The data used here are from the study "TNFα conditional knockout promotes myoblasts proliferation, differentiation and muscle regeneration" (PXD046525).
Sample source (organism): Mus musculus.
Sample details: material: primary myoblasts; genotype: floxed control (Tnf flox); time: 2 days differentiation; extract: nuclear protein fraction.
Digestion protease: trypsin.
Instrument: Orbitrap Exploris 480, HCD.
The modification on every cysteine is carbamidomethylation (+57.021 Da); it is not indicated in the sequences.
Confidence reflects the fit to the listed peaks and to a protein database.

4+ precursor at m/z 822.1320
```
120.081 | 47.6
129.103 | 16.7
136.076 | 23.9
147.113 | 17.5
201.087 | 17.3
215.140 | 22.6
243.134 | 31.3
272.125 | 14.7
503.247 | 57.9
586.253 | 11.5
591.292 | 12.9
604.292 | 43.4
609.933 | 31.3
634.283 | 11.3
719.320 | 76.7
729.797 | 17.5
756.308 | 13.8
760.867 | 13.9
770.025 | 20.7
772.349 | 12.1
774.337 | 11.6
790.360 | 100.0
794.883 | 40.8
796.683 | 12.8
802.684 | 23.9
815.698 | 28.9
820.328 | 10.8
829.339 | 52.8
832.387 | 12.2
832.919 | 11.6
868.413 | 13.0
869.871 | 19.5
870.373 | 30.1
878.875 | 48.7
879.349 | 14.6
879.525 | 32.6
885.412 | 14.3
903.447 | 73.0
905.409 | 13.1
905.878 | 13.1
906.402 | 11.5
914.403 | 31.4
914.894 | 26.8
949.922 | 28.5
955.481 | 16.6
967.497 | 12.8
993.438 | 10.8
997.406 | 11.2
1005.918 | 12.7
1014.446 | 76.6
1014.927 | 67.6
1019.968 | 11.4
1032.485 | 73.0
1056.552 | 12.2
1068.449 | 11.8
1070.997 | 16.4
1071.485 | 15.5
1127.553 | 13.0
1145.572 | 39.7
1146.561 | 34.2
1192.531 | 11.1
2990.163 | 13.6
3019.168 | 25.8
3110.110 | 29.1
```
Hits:
* EEGGENRDQAQEDAQVAAEILEIADTPSGDK, very likely
Mods: none
Monoisotopic mass: 3284.4917 Da
Mass error: +2.2 ppm
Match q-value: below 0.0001
Protein match: Annexin A6 (Anxa6, P14824)
Location: 510-540
Observed mass: 3284.499 Da
Residues whose order the peaks leave open: E1-D13, A14-Q15, P27-D30
Ion assignments: 129.103 -> y1-H2O, 147.113 -> y1, 201.087 -> internal AE, 215.140 -> internal EI-CO, 243.134 -> internal EI, 272.125 -> internal AAE, 503.247 -> y5, 604.292 -> y6, 719.320 -> y7, 729.797 -> b13(2+), 756.308 -> b14-H2O(2+), 772.349 -> y8-H2O, 790.360 -> y8, 820.328 -> b15-H2O(2+), 829.339 -> b15(2+), 869.871 -> b16-H2O(2+), 870.373 -> b16-NH3(2+), 878.875 -> b16(2+), 903.447 -> y9, 905.878 -> b17-NH3(2+), 914.403 -> b17(2+), 949.922 -> b18(2+), 997.406 -> b9-H2O, 1005.918 -> b19-NH3(2+), 1014.446 -> b19(2+), 1032.485 -> y10, 1068.449 -> b10-H2O, 1127.553 -> y11-H2O, 1145.572 -> y11